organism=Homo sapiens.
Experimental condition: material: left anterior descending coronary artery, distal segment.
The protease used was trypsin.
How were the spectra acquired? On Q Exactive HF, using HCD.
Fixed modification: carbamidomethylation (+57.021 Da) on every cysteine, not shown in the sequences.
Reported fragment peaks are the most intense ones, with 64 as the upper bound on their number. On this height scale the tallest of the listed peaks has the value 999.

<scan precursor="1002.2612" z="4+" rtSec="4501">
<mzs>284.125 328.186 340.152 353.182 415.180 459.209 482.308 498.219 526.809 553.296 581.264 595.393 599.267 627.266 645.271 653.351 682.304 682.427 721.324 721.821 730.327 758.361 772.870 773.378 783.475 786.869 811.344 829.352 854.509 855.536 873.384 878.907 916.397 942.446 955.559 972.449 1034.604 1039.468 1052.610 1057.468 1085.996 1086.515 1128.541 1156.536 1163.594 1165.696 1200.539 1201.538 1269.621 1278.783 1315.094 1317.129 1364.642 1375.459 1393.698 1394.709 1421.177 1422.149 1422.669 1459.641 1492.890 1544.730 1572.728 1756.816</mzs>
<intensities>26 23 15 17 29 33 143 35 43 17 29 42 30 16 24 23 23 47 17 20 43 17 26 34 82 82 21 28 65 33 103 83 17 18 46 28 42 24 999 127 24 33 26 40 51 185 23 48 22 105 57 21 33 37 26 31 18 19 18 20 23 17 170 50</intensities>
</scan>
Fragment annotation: y4 at 482.308; y5 +L at 595.393; y6 +S at 682.427; y7 +T at 783.475; y8 +A at 854.509; y9 +T at 955.559; y10 +P at 1052.610; y10²⁺ at 526.809; y11 +L at 1165.696; y12 +L at 1278.783; y14 +DV at 1492.890; b5 at 581.264; b8 +MGF at 916.397; b10 +HF at 1200.539; b13 +TTG at 1459.641; b13²⁺ at 730.327; b14 +I at 1572.728; b14²⁺ at 786.869; b16 +P(+15.99)A at 1756.816; b16²⁺ at 878.907; b20²⁺ at 1085.996; b24²⁺ at 1315.094; b25²⁺ +V at 1364.642; b26²⁺ +L at 1421.177; y10-H2O at 1034.604; b13-H2O²⁺ at 721.324; b13-NH3²⁺ at 721.821; a14 at 1544.730; internal LDV at 328.186; internal PSTE at 415.180; internal TELD at 459.209; internal P(+15.99)APSTE at 599.267; internal PSTETE at 645.271
Top hit: SQLDHMGFHFTTGIP(+15.99)APSTETELDVLLPTATSLPIPR
Probability: 98%
Molecular formula: C179H281N45O57S
Theoretical neutral mass: 4005.0194 Da
Matched intensity: 73%
Source protein: Versican core protein (VCAN, P13611)
Location: 2661-2697
Measured neutral mass: 4005.016 Da
Residues the ladder does not order: S1-H5, M6-F8, H9-F10, T11-G13, P15-A16, P17-E20, T21-L23, P34-R37